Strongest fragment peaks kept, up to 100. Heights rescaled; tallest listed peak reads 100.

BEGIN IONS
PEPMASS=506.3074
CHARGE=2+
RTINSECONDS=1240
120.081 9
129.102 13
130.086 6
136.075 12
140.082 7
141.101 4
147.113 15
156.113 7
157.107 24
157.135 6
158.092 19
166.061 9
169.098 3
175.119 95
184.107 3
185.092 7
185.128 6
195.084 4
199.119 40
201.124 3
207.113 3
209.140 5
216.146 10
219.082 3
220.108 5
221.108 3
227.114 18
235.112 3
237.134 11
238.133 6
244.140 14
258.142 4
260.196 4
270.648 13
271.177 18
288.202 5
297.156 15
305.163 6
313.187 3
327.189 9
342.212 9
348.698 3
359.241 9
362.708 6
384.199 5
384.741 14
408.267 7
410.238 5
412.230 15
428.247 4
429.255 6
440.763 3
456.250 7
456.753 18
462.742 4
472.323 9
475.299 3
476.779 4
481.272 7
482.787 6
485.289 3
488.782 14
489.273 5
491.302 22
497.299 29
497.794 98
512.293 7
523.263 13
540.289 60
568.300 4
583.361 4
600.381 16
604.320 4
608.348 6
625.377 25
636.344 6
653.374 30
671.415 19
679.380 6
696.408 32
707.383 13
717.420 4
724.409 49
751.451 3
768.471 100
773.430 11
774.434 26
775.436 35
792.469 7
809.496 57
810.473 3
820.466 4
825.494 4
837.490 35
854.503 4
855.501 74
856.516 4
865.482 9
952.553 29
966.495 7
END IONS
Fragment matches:
175.119 → y1
288.202 → y2
359.241 → y3
472.323 → y4
600.381 → y5
671.415 → y6
768.471 → y7
384.741 → y7++
855.501 → y8
244.140 → b2
412.230 → b4
540.289 → b5
270.648 → b5++
653.374 → b6
327.189 → b6++
724.409 → b7
362.708 → b7++
837.490 → b8
157.107 → y1-H2O
158.092 → y1-NH3
271.177 → y2-NH3
342.212 → y3-NH3
583.361 → y5-NH3
751.451 → y7-NH3
227.114 → b2-NH3
523.263 → b5-NH3
636.344 → b6-NH3
707.383 → b7-NH3
820.466 → b8-NH3
216.146 → a2
512.293 → a5
625.377 → a6
809.496 → a8
497.299 → prec-H2O++
497.794 → prec-NH3++
141.101 → PA-CO internal
157.135 → IA-CO internal
169.098 → PA internal
185.092 → SP internal
185.128 → IA internal
297.156 → PAQ internal
313.187 → AQI internal
410.238 → PAQI internal
Peptide call: RSPAQIALR
Posterior probability: 0.99
Competing matches: none
Calculated monoisotopic mass: 1010.5985 Da
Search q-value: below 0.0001
Organism: Mus musculus
Precursor neutral mass: 1010.600 Da

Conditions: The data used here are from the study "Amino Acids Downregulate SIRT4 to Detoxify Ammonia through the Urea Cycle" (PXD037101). Organism of origin: Mus musculus. Recorded for this sample: material: liver; extract: carbamyl-lysine peptide immunoenrichment. Proteins were digested with trypsin. Acquired on Orbitrap Fusion Lumos with HCD.